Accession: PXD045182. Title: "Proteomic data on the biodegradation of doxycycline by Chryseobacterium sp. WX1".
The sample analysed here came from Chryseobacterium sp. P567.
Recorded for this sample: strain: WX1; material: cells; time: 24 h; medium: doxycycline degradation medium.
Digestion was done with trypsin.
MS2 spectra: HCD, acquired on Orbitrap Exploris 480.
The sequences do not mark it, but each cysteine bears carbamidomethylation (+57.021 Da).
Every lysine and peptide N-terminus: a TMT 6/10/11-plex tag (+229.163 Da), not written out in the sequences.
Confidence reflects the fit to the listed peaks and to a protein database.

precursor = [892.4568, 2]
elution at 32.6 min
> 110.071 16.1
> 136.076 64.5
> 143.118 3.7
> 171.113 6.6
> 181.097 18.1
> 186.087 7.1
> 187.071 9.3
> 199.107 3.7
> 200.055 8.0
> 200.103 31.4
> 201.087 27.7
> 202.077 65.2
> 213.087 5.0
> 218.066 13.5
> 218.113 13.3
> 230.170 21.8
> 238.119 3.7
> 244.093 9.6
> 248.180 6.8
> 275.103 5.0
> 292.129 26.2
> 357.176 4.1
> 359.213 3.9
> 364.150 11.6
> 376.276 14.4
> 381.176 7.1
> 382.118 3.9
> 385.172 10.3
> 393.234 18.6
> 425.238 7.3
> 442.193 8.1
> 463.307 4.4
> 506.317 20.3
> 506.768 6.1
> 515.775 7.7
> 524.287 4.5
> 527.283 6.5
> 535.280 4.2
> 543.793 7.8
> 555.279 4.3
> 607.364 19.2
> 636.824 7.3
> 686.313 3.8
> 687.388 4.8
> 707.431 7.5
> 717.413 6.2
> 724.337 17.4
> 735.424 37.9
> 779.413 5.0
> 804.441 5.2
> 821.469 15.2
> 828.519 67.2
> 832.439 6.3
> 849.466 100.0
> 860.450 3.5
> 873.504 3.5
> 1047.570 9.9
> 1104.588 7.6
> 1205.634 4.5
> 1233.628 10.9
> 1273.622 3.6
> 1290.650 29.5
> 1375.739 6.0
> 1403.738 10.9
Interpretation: YLTQNPTGEGLYQA [99%]
Monoisotopic mass: 1782.8991 Da | Error: -0.0 ppm | Bond coverage: 11 of 13 | Observed mass: 1782.899 Da | Cleavage: one end was not made by the enzyme
Peaks accounted for: 136.076 (Imm-Y); 143.118 (internal-GL-CO); 171.113 (internal-GL); 181.097 (internal-PT-H2O); 187.071 (internal-GE); 199.107 (internal-PT); 200.103 (y2-H2O); 201.087 (y2-NH3); 218.113 (y2); 230.170 (intact tag); 244.093 (internal-GEG); 292.129 (internal-YQ); 357.176 (internal-GEGL); 364.150 (y3-NH3); 381.176 (y3); 385.172 (internal-PTGE); 393.234 (b1); 442.193 (internal-PTGEG); 506.317 (b2); 555.279 (internal-PTGEGL); 607.364 (b3); 707.431 (a4); 717.413 (b4-H2O); 735.424 (b4); 821.469 (a5); 832.439 (b5-NH3); 849.466 (b5); 1047.570 (b7); 1104.588 (b8); 1205.634 (a9); 1233.628 (b9); 1273.622 (b10-NH3); 1290.650 (b10); 1375.739 (a11); 1403.738 (b11)